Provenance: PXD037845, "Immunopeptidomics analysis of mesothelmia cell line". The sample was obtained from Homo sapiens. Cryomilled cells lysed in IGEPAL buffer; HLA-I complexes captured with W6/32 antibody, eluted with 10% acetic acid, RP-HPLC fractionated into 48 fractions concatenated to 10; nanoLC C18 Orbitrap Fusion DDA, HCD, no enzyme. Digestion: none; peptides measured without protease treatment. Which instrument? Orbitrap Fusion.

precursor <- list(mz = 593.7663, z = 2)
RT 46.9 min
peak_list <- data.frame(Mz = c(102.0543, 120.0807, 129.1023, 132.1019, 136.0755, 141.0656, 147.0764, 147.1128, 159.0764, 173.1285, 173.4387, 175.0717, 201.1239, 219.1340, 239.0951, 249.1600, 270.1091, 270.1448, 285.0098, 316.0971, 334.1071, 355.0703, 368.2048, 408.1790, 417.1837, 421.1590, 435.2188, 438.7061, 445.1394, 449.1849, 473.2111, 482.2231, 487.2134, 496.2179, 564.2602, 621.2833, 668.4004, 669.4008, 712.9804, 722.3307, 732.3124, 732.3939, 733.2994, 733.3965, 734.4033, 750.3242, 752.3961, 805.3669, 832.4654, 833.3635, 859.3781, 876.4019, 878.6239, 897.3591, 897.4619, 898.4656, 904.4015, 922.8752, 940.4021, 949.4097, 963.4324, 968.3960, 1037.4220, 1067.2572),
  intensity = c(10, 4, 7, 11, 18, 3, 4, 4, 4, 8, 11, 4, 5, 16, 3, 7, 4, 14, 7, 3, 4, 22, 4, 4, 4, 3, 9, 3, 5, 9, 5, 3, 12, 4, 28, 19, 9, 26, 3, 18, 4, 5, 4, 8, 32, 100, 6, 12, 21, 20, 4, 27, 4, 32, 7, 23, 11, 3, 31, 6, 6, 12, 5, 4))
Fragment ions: 132.1019 is y1 +L, 219.1340 is y2 +S, 435.2188 is b3 +RMF, 564.2602 is b4 +E, 621.2833 is b5 +G, 750.3242 is b6 +E, 897.3591 is b7 +M[Oxidation], 449.1849 is b7 2+, 968.3960 is b8 +A, 201.1239 is y2-H2O, 732.3124 is b6-H2O, 733.2994 is b6-NH3, 833.3635 is b7-CH4SO, 904.4015 is b8-CH4SO, 1037.4220 is b9-H2O, 722.3307 is a6, 940.4021 is a8, 316.0971 is internal GEM[Oxidation]-H2O, 334.1071 is internal GEM[Oxidation], 102.0543 is E immonium, 120.0807 is F immonium
Possible identities:
1) RMFEGEM[Oxidation]ASL (confidence 99%)
Formula: C49H79N13O17S2
Error: +1.9 ppm
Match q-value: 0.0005
Protein match: Ketosamine-3-kinase (FN3KRP, Q9HA64)
Observed mass: 1185.518 Da
Stretches of unproven order: R1-F3